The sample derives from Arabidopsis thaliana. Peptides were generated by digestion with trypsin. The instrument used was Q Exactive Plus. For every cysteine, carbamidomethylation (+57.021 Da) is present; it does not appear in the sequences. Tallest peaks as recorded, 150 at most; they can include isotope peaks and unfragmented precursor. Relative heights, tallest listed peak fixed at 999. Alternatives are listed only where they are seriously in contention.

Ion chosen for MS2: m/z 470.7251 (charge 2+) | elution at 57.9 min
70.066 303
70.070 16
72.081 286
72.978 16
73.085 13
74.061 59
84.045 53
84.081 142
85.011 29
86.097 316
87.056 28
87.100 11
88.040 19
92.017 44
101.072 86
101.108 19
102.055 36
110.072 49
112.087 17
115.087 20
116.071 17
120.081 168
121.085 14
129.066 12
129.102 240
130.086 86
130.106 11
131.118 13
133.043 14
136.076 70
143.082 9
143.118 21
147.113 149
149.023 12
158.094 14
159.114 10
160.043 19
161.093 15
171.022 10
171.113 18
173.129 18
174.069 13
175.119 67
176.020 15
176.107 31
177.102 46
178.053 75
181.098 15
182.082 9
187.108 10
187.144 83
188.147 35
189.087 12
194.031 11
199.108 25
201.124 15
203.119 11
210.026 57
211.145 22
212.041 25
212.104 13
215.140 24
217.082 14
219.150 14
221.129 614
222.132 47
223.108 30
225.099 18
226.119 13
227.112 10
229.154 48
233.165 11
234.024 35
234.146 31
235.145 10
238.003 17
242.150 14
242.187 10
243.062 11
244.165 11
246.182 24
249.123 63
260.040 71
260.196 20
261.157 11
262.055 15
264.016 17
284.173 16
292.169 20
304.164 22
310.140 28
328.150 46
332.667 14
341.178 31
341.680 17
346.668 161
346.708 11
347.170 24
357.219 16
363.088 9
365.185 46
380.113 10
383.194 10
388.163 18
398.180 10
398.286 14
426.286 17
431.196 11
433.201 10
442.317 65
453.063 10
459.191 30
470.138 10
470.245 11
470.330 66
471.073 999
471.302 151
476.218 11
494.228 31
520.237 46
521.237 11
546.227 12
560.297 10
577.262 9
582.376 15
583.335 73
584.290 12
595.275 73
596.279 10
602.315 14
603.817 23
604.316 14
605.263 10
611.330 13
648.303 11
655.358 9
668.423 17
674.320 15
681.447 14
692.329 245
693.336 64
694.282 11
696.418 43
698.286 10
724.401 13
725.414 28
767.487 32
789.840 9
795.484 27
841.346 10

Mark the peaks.
221.13 -> a2, 70.07 -> Imm-P, 692.33 -> y6, 129.10 -> y1-H2O, 120.08 -> Imm-F, 346.67 -> y6++, 147.11 -> y1, 84.08 -> Imm-K-NH3, 130.09 -> y1-NH3, 595.28 -> y5, 693.34 -> y6 isotope, 249.12 -> b2, 74.06 -> a1, 84.05 -> Imm-E-H2O, 222.13 -> a2 isotope, 328.15 -> internal PTE, 365.19 -> y3, 102.06 -> Imm-E, 494.23 -> y4, 234.15 -> y2, 459.19 -> internal PTEM, 310.14 -> internal PTE-H2O, 347.17 -> y6++ isotope, 101.11 -> Imm-K, 674.32 -> y6-H2O, 121.09 -> Imm-F isotope, 546.23 -> internal PTEMS, 130.11 -> y1-H2O isotope, 476.22 -> y4-H2O, 596.28 -> y5 isotope, 577.26 -> y5-H2O

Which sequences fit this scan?
TFPTEMSK
Reliability: 99%

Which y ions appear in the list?
y1, y2, y3, y4, y5 and y6.